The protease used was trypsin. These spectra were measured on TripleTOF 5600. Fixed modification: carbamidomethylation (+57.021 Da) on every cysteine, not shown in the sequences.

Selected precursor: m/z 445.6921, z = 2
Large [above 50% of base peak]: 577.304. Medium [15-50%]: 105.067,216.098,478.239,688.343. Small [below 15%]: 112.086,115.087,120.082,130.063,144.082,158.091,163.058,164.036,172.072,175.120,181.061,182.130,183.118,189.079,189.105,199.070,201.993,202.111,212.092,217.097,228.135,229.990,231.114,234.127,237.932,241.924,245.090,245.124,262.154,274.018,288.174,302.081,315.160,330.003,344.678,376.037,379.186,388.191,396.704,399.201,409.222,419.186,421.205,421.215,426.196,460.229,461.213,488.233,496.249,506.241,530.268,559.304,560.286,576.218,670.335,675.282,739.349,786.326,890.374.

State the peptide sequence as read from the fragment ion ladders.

At charge 2+, a precursor m/z of 445.6921 gives a neutral mass of 889.370 Da.

y-ion ladder, read starting at the C-terminus, from H2O plus a proton (19.018):
y1 175.120: +156.102 = R
y2 262.154: +87.034 = S
y3 409.222: +147.068 = F
y4 576.218: +166.996 = S(+79.97)
y5 675.282: +99.064 = V
From the final y ion to the full peptide (MH+): 215.09 = a gap, perhaps N + T, or Q + S

b series, N-terminal residue first, counted from a proton (1.007):
b2 216.098: +215.091 = a gap, perhaps N + T, or Q + S
b3 315.160: +99.062 = V

That gives {215.091}VS(+79.97)FSR; these steps do not settle the rest.

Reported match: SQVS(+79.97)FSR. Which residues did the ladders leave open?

SQ accounts for the 215.091 gap (calc. 215.091).
The peptide's calculated mass is 889.369 Da.

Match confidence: very strong, 99%
Matched peaks: y_5-H3PO4+ 577.304, y_4-H3PO4+ 478.239, b_2+ 216.098, y_2+ 262.154, y_3+ 409.222, y_4+ 576.218, y_1+ 175.120, y_2-NH3+ 245.124, b_2-NH3+ 199.070, y_5+ 675.282, parent+ 890.374, y_1-NH3+ 158.091, parent-H3PO4++ 396.704, imm(R-NH3) 112.086, b_3+ 315.160, imm(F) 120.082, internal-QV 228.135, y_6-NH3+ 786.326